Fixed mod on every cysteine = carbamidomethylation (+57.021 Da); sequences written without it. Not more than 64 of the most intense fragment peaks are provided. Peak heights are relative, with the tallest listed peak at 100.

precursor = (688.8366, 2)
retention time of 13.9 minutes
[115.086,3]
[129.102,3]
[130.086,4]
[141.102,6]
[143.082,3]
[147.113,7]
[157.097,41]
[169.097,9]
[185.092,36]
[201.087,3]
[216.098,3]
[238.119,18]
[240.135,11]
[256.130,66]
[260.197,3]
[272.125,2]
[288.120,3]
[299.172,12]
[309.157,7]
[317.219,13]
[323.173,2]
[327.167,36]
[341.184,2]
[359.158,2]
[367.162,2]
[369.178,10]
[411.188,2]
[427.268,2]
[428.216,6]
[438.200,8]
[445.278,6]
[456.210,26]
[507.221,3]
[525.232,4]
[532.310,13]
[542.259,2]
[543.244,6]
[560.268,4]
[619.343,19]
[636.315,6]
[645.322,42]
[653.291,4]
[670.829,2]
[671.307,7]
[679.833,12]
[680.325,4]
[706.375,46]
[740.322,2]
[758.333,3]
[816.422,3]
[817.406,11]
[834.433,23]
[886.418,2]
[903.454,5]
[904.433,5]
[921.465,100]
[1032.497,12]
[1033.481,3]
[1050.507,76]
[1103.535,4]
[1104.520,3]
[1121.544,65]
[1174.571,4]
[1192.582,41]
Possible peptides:
1) SPAAESQSSSQGLK (secure, 99%)
Chemical formula: C55H93N17O24
Intensity explained: 98%
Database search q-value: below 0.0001
Source protein: Protein NLRC3 (KIW84_023345, A0A9D4YDX6)
Position in protein: 128-141
Peaks accounted for:
115.09 → int. AA-CO
129.10 → y1-H2O
130.09 → y1-NH3
141.10 → int. PA-CO
143.08 → int. AA
147.11 → y1
157.10 → a2
169.10 → int. PA
185.09 → b2
201.09 → int. AE
216.10 → int. SQ
238.12 → b3-H2O
240.14 → int. PAA
256.13 → b3
260.20 → y2
272.13 → int. AAE
288.12 → int. AES
299.17 → a4
309.16 → b4-H2O
317.22 → y3
327.17 → b4
359.16 → int. AAES
369.18 → int. PAAE
427.27 → y4-H2O
428.22 → a5
438.20 → b5-H2O
445.28 → y4
456.21 → b5
525.23 → b6-H2O
532.31 → y5
543.24 → b6
619.34 → y6
636.32 → y13-H2O^2
645.32 → y13^2
653.29 → b7-H2O
671.31 → b7
679.83 → parent-H2O^2
680.33 → parent-NH3^2
706.38 → y7
740.32 → b8-H2O
758.33 → b8
816.42 → y8-H2O
817.41 → y8-NH3
834.43 → y8
903.45 → y9-H2O
904.43 → y9-NH3
921.47 → y9
1032.50 → y10-H2O
1033.48 → y10-NH3
1050.51 → y10
1103.54 → y11-H2O
1104.52 → y11-NH3
1121.54 → y11
1174.57 → y12-H2O
1192.58 → y12

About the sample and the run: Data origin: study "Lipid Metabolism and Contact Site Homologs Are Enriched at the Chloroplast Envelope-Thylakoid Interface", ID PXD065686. The sample material stems from Lathyrus oleraceus. Enzymatic digestion was performed using trypsin. Analysis was carried out on Orbitrap Eclipse.